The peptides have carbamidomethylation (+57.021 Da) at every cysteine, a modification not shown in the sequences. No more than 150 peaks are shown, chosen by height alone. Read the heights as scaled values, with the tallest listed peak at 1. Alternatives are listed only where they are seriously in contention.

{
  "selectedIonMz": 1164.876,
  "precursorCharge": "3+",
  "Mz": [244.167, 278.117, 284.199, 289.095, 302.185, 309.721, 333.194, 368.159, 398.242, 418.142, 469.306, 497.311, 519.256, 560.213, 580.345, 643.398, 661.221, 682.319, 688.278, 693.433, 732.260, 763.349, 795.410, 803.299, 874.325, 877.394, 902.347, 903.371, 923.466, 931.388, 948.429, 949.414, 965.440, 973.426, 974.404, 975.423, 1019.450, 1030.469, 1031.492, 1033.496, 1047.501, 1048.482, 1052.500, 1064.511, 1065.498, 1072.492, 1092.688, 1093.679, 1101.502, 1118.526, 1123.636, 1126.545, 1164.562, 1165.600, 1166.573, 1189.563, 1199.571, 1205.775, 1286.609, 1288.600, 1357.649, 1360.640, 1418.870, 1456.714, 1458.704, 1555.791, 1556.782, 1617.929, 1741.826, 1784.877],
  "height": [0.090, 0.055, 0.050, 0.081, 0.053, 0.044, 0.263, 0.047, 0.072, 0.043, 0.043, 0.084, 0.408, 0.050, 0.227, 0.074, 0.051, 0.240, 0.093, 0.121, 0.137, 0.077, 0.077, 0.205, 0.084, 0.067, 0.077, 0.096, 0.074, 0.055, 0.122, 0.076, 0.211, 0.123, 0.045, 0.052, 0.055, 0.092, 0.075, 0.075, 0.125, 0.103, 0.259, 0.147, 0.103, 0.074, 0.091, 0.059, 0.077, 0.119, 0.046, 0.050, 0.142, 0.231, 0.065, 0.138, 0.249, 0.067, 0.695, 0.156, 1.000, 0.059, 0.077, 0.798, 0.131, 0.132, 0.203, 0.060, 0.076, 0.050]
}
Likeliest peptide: YNLNFQNAVAACQEQDAVVASFEQLYGEWK
Reliability: confident
Modified residues: only the fixed ones
Calculated mass: 3491.6092 Da
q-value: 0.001
Protein's organism: Danio rerio
Identified fragments: 278.117 = b2; 289.095 = internal-CQ; 333.194 = y2; 418.142 = internal-CQE; 519.256 = y4; 682.319 = y5; 763.349 = b6-17; 795.410 = y6; 877.394 = b7-17; 923.466 = y7; 948.429 = b8-17; 965.440 = b8; 1047.501 = b9-17; 1052.500 = y8; 1064.511 = b9; 1118.526 = b10-17; 1189.563 = b11-17; 1199.571 = y9; 1286.609 = y10; 1357.649 = y11; 1456.714 = y12; 1555.791 = y13; 1556.782 = y13+i; 1741.826 = y15

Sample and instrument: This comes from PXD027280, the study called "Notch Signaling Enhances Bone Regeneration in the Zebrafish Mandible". The biological source of the sample is Danio rerio. enzyme=trypsin. Acquisition instrument: Q Exactive HF. The software merged each recognised isotope cluster into one peak at charge 1.